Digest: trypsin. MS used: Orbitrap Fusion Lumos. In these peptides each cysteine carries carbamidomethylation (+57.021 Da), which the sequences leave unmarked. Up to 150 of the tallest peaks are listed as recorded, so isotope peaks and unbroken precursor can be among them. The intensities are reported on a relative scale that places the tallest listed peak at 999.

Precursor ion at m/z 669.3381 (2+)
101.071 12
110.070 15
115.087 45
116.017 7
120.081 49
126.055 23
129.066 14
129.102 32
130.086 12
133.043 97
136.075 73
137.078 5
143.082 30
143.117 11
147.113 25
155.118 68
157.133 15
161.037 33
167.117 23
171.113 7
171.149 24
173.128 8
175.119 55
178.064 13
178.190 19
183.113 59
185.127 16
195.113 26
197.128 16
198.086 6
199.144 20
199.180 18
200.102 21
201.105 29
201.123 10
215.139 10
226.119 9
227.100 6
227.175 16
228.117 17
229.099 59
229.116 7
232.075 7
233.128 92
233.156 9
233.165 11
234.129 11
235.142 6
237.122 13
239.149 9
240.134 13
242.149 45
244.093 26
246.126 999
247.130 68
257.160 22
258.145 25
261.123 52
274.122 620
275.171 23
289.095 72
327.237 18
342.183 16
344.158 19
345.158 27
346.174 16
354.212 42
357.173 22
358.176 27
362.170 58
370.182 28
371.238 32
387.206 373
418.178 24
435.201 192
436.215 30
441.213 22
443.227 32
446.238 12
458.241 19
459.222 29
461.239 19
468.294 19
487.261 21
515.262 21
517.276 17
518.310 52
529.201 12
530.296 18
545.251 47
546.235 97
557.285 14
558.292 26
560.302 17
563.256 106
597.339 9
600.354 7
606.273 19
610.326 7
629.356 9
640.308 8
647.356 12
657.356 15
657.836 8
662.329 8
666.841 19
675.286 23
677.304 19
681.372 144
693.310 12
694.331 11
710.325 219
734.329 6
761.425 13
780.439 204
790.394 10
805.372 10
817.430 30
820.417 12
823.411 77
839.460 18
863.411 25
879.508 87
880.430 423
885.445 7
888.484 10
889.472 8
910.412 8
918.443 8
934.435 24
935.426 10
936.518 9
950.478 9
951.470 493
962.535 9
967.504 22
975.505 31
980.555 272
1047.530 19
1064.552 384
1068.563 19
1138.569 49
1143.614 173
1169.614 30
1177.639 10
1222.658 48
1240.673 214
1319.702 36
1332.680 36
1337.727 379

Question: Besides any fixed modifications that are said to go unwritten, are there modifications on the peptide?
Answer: No, none to report.

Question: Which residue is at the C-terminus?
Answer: Lysine, written K.

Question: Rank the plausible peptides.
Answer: {"CLLAGLFQCQK": "99%"}

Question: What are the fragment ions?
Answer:
101.071 imm Q
120.081 imm F
129.066 int. AG
129.102 y1-H2O
130.086 y1-NH3
133.043 a1
143.117 int. GL-CO
147.113 y1
157.133 int. LA-CO
171.113 int. GL
185.127 int. LA
199.180 int. LL-CO
227.175 int. LL
242.149 int. LAG
246.126 a2
247.130 a2 isotope
257.160 y2-H2O
258.145 y2-NH3
274.122 b2
275.171 y2
289.095 int. QC
387.206 b3
418.178 y3-NH3
435.201 y3
446.238 int. GLFQ
458.241 b4
515.262 b5
545.251 y4-H2O
546.235 y4-NH3
563.256 y4
693.310 y5-NH3
710.325 y5
823.411 y6
863.411 y7-NH3
880.430 y7
934.435 y8-NH3
951.470 y8
1047.530 y9-NH3
1064.552 y9
1177.639 y10

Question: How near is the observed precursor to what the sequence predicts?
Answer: Taking 669.3389 as the calculated m/z, the error equals -1.1 ppm.